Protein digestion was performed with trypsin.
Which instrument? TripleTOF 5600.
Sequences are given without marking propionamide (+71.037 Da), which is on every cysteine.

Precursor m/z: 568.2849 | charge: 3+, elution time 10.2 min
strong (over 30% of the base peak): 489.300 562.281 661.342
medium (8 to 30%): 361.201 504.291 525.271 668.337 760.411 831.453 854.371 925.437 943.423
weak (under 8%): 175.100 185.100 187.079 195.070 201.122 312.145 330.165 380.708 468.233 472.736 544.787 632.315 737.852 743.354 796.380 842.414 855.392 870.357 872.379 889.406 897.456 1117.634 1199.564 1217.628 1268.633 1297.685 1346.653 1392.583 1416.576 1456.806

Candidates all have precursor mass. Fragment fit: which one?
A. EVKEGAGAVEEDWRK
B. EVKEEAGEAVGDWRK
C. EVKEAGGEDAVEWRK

EVKEEAGEAVGDWRK, listed as B. How many b and y ions does each candidate match? 2 for A, 9 for B and 2 for C.

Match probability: 0.99
Explained peaks:
- 562.281: parent-18^3
- 661.342: y5
- 489.300: y3
- 760.411: y6
- 925.437: b9-18
- 943.423: b9
- 831.453: y7
- 668.337: b6-18
- 525.271: y14^3
- 743.354: b7
- 201.122: a2
- 380.708: y6^2
- 544.787: y10^2
- 1199.564: y11-18
- 1346.653: y12